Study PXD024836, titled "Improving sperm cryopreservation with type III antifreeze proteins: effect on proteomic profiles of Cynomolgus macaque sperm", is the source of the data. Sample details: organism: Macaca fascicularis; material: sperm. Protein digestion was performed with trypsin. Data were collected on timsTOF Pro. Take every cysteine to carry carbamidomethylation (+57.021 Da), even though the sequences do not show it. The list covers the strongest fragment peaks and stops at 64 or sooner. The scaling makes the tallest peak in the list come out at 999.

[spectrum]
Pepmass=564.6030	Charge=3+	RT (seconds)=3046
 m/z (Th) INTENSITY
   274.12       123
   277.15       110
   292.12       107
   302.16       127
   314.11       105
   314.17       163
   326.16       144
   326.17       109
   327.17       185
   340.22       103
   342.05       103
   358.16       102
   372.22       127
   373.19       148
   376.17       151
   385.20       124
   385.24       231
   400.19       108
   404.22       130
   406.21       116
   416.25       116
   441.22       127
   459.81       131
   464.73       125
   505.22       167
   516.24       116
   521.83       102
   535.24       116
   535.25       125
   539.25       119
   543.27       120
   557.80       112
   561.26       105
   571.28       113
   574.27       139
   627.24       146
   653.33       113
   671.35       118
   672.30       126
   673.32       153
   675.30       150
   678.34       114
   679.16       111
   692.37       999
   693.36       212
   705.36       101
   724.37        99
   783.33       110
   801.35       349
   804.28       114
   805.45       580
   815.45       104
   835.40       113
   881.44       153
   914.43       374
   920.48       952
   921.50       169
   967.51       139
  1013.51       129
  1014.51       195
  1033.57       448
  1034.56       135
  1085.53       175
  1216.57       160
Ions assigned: 404.22 y3+ +QEK | 535.25 y4+ +M | 672.30 y5+ +H | 801.35 y6+ +E | 914.43 y7+ +I | 1013.51 y8+ +V | 277.15 b2+ +YL | 783.33 y6-H2O+
Suggested sequence: YLEAMAVIEHMQEK (probable, 90%)
Modified residues: none
Chemical formula: C74H118N18O23S2
Error: -11.0 ppm
Backbone bonds with an ion: 7 of 13
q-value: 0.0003
Observed mass: 1690.787 Da
Residues whose order the peaks leave open: Y1-L2, E3-A6, Q12-K14